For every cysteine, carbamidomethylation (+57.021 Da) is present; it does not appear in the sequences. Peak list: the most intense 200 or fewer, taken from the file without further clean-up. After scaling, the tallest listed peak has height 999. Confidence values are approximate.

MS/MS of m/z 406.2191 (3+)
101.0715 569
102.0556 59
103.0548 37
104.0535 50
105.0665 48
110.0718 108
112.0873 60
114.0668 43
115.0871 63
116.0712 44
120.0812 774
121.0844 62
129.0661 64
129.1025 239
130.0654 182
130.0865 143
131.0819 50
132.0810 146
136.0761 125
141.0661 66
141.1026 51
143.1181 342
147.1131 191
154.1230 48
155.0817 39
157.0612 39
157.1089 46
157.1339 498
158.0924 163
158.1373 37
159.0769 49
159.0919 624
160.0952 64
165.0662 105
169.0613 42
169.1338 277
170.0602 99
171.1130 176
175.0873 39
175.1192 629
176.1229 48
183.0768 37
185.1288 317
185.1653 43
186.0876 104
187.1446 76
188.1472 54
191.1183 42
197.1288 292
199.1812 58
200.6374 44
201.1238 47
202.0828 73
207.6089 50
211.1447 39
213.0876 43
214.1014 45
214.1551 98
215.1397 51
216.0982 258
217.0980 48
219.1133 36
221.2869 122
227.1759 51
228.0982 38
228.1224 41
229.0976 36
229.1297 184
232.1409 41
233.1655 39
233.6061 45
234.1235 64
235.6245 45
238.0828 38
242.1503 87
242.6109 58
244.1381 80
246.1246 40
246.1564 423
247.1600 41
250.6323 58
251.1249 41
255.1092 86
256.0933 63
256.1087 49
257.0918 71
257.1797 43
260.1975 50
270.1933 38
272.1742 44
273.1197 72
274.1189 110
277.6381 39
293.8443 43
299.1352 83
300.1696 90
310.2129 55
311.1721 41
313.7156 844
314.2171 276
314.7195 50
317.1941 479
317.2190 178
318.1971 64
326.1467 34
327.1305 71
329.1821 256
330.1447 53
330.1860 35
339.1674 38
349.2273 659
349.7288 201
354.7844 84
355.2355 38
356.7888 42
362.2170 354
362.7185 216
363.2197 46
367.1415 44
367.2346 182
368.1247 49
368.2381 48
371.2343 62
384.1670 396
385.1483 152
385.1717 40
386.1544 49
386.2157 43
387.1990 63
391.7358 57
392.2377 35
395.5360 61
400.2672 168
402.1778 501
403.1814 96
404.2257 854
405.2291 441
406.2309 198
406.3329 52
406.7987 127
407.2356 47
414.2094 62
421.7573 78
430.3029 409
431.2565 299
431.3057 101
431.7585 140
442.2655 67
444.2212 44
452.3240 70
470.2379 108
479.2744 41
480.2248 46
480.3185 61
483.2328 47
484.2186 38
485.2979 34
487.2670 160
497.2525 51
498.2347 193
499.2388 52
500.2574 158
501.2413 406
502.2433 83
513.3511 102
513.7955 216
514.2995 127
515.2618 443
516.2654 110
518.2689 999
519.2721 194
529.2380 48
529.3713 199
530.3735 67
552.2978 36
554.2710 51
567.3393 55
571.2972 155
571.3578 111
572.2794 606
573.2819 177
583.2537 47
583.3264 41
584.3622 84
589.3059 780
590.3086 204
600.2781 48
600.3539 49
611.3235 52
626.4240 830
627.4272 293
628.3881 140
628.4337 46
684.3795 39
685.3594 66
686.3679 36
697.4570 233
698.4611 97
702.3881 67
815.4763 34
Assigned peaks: y1 (175.1192) | y2 (246.1564) | y3 (317.1941) | y4 (404.2257) | y5 (518.2689) | y6 (589.3059) | y7 (702.3881) | y8 (815.4763) | b2 (274.1189) | b3 (402.1778) | b4 (515.2618) | y1-18 (157.1089) | y1-17 (158.0924) | y2-17 (229.1297) | y3-17 (300.1696) | y4-18 (386.2157) | y4-17 (387.1990) | y5-18 (500.2574) | y5-17 (501.2413) | y5-18^2 (250.6323) | y5-17^2 (251.1249) | y6-18 (571.2972) | y6-17 (572.2794) | y7-18 (684.3795) | y7-17 (685.3594) | b2-18 (256.1087) | b3-18 (384.1670) | b3-17 (385.1483) | b4-18 (497.2525) | b4-17 (498.2347) | b5-17 (611.3235) | a2 (246.1246) | a4 (487.2670) | internal-SA-28 (131.0819) | internal-SA-18 (141.0661) | internal-LA-28 (157.1339) | internal-SA (159.0769) | internal-LA (185.1288) | internal-AN (186.0876) | internal-LL-28 (199.1812) | internal-NS (202.0828) | internal-QL-28 (214.1551) | internal-SQ (216.0982) | internal-LL (227.1759) | internal-QL (242.1503) | internal-ANS-18 (255.1092) | internal-ANS (273.1197) | internal-SQL-18 (311.1721) | internal-SQL (329.1821) | internal-QLL (355.2355) | internal-SQLL (442.2655) | immonium Q (101.0715) | immonium R-17 (112.0873) | immonium W (159.0919) | internal-LA-28 isotope (158.1373) | immonium W isotope (160.0952) | y1 isotope (176.1229) | y2 isotope (247.1600) | y3 isotope (318.1971) | internal-SQL isotope (330.1860) | b3-18 isotope (385.1717) | b3-17 isotope (386.1544) | b3 isotope (403.1814) | y4 isotope (405.2291) | y4 2nd isotope (406.2309) | y4 3rd isotope (407.2356) | b4-17 isotope (499.2388) | y5-17 isotope (502.2433) | b4 isotope (516.2654) | y5 isotope (519.2721) | y6-17 isotope (573.2819) | y6 isotope (590.3086) | y7-17 isotope (686.3679)
Sequences that fit:
1. WSQLLANSAAR [99%]
Modifications: none; Theoretical neutral mass: 1215.6360 Da; Cleavages seen: 9 of 10; Taxon: Homo sapiens

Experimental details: Organism(s): Homo sapiens. The enzyme used for digestion was trypsin. The spectra were recorded with HCD fragmentation.